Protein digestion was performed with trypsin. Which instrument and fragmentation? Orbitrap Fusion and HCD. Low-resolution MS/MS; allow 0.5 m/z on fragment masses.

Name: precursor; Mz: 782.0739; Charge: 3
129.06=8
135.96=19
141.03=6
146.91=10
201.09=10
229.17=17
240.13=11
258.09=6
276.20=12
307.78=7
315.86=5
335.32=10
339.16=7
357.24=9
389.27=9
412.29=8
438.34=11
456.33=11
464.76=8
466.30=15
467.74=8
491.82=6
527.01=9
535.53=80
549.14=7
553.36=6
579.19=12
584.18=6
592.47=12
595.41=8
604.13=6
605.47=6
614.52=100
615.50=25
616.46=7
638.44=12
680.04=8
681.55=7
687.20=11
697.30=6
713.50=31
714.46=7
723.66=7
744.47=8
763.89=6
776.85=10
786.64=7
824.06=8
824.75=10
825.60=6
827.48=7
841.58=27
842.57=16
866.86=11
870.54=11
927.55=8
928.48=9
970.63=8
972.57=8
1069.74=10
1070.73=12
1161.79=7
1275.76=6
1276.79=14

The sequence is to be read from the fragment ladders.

The precursor m/z of 782.0739 at charge 3+ translates to a neutral mass of 2343.200 Da.

y ladder as read from the C-terminus, with water plus a proton (19.018) as the base:
y2 276.20: +257.18 = a gap that may be A + W, or C(+57.02) + P, or E + K/Q, or R + T (this step gives no order)
y3 389.27: +113.07 = L/I
y5 614.52: +225.25 = a gap that may be K/Q + P (this step gives no order)
y6 713.50: +98.98 = V
y7 841.58: +128.08 = K/Q
y8 972.57: +130.99 = M
y9 1069.74: +97.17 = P
Last y ion to MH+: 1274.47 = a gap of unknown composition

b series, reading in from the N-terminus, initial value a proton (1.007):
b? 240.13: +239.12 = a gap of unknown composition
b? 466.30: +226.17 = a gap that may be E + P, or L/I + L/I (this step gives no order)
b? 595.41: +129.11 = E
b? 723.66: +128.25 = K/Q
b? 870.54: +146.88 = F
b? 927.55: +57.01 = G
b? 1161.79: +234.24 = a gap that may be A + Y, or F + S, or H + P, or M(+15.99) + S (this step gives no order)
b? 1275.76: +113.97 = N

Partial sequence: [239.12 Da][226.17 Da]E(K/Q)FG[234.24 Da]NPM(K/Q)V[225.25 Da]L[257.18 Da]. Each L may be isoleucine.

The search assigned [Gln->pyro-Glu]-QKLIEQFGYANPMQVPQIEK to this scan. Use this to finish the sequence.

The gap of 239.12 is [Gln->pyro-Glu]-QK, calculated 239.127.
The gap of 226.17 is LI, calculated 226.168.
The gap of 234.24 is YA, calculated 234.100.
The gap of 225.25 is PQ, calculated 225.111.
The gap of 257.18 is EK, calculated 257.138.
Whole peptide: calculated 2343.193 Da, measured 2343.200.

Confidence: 0.99
Peak assignments: 276.20 y2; 389.27 y3; 614.52 y5; 307.78 y5^2; 713.50 y6; 357.24 y6^2; 841.58 y7; 972.57 y8; 1069.74 y9; 535.53 y9^2; 592.47 y10^2; 240.13 b2; 466.30 b4; 595.41 b5; 723.66 b6; 870.54 b7; 927.55 b8; 1161.79 b10; 1275.76 b11; 638.44 b11^2; 687.20 b12^2; 258.09 y2-H2O; 335.32 b3-H2O; 438.34 a4; 135.96 immonium Y; 615.50 y5 isotope; 714.46 y6 isotope; 842.57 y7 isotope